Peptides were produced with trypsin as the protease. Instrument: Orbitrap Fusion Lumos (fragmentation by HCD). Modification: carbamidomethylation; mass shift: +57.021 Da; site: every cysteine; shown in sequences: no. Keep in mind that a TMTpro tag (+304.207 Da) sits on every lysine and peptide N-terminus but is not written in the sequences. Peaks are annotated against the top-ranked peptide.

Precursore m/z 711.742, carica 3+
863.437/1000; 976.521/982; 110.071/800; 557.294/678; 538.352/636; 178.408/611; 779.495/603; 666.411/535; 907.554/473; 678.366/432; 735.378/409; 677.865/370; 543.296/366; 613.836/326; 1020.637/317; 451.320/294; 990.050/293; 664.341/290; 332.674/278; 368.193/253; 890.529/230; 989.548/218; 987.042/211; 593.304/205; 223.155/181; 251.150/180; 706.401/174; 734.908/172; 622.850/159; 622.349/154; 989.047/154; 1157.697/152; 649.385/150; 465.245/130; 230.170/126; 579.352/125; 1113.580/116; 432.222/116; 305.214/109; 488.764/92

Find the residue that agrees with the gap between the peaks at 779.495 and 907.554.
Observed difference: 128.059. Matching residue: glutamine (Q). Residue mass: 128.059.

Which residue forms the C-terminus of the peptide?
The residue is lysine (K).

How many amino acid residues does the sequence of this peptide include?
The peptide is 13 residues long.

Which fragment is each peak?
{"110.071": "imm H", "223.155": "int. LH-CO", "251.150": "int. LH", "305.214": "tag ion", "451.320": "y1", "465.245": "b1", "538.352": "y2", "557.294": "b7++", "579.352": "y7++", "593.304": "b2", "613.836": "b8++", "649.385": "y3-NH3", "664.341": "b3", "666.411": "y3", "677.865": "b9++", "678.366": "b9++ isotope", "735.378": "b4", "779.495": "y4", "863.437": "b5", "890.529": "y5-NH3", "907.554": "y5", "976.521": "b6", "1020.637": "y6", "1113.580": "b7", "1157.697": "y7"}

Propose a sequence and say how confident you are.
1) CQAAQLHLQLQSK | 99%

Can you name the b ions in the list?
b1, b2, b3, b4, b5, b6, b7, b8 and b9.